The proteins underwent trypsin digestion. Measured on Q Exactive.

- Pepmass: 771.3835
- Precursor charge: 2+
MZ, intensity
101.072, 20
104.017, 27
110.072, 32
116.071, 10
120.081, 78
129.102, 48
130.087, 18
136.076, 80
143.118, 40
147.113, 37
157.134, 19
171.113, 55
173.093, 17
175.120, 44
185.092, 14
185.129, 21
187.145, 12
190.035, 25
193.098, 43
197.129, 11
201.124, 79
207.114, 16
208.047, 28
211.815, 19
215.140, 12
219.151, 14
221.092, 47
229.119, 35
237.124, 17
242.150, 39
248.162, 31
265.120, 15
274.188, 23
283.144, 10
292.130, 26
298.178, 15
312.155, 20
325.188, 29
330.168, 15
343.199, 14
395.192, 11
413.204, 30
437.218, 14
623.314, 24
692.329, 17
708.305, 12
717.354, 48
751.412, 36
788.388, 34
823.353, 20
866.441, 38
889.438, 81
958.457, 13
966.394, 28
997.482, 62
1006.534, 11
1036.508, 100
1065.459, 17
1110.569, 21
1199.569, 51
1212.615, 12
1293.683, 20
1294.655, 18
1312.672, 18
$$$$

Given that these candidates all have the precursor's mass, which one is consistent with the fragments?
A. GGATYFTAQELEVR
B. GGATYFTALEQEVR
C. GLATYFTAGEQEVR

Option C.

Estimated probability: 99%
What each peak is: 101.072: imm Q; 120.081: imm F; 136.076: imm Y; 143.118: a2; 171.113: b2; 175.120: y1; 242.150: b3; 274.188: y2; 325.188: b4-H2O; 343.199: b4; 717.354: y6; 788.388: y7; 889.438: y8; 1036.508: y9; 1199.569: y10